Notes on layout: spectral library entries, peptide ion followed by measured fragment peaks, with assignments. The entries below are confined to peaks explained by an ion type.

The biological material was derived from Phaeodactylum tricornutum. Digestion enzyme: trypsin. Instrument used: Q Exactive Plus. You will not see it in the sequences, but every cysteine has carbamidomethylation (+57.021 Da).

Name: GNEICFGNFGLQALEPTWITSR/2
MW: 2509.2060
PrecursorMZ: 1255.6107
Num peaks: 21
172.071 8 b2+
175.118 29 y1+
242.148 9 int(LQ)
243.131 6 int(EI)
284.086 8 b3-NH3+
301.113 27 b3+
363.195 25 y3+
414.196 7 b4+
476.285 11 y4+
662.359 11 y5+
860.462 100 y7+
989.502 38 y8+
1102.585 10 y9+
1173.622 26 y10+
1301.672 13 y11+
1471.775 28 y13+
1618.839 10 y14+
1619.850 14 y14+ 13C
1789.909 27 y16+
1937.002 11 y17+
2096.990 9 y18+
Certainty: near certain

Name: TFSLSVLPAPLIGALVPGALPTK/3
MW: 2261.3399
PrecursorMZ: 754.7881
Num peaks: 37
221.128 36 a2+
226.118 20 int(PGA)
242.149 9 int(IGA)
248.158 3 y2+
249.122 13 b2+
282.179 4 int(LPA)
294.179 3 int(LPT-H2O)
312.189 4 int(LPT)
318.143 17 b3-H2O+
324.227 3 int(PLI)
327.200 12 y3-H2O+
336.154 5 b3+
339.199 18 int(PGAL)
341.217 9 int(GALV)
342.207 11 y7++
345.212 57 y3+
355.229 3 int(LIGA)
379.232 14 int(LPAP)
381.247 4 int(VLPA)
452.285 6 int(PLIGA)
458.296 4 y4+
492.315 5 int(PAPLI)
518.256 4 b5-H2O+
536.267 5 b5+
549.336 7 int(PAPLIG)
565.367 3 int(PLIGAL)
586.358 3 y6+
617.325 12 b6-H2O+
635.330 4 b6+
683.405 100 y7+
748.409 3 b7+
782.483 22 y8+
895.554 11 y9+
916.511 11 b9+
1023.612 26 y11+
1108.632 4 b11-H2O+
1126.656 4 b11+
Certainty: near certain